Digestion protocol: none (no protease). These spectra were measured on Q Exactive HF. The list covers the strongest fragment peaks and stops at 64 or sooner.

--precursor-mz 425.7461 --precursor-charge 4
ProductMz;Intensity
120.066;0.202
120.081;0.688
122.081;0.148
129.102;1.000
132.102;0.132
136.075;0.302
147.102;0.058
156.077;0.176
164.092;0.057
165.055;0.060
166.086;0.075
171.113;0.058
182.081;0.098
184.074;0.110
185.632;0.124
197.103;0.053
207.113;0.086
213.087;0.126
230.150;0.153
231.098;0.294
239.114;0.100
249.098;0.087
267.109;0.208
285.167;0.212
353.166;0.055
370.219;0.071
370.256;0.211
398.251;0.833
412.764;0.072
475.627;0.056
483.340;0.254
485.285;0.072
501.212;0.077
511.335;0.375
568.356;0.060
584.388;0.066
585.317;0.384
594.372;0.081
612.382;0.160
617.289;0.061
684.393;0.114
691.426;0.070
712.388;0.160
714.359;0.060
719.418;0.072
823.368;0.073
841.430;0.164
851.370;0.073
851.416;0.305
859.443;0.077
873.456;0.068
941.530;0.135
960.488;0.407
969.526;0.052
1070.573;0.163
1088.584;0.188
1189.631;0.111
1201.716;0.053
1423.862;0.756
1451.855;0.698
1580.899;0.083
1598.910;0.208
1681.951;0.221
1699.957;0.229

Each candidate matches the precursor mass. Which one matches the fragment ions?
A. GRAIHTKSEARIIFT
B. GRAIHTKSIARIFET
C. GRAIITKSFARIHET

GRAIITKSFARIHET, labeled C. Tally of matched b and y ions: 4 for A, 5 for B and 12 for C.

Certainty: confident
Fragment assignments:
120.066,y(1)
120.081,imm. F
197.103,b(2)-NH3
231.098,y(2)-H2O
285.167,b(3)
370.256,a(4)
398.251,b(4)
483.340,a(5)
511.335,b(5)
584.388,a(6)
594.372,b(6)-H2O
612.382,b(6)
873.456,y(7)
960.488,y(8)
1070.573,y(9)-H2O
1088.584,y(9)
1189.631,y(10)
1201.716,b(11)
1423.862,a(13)
1451.855,b(13)
1580.899,b(14)
1699.957,prec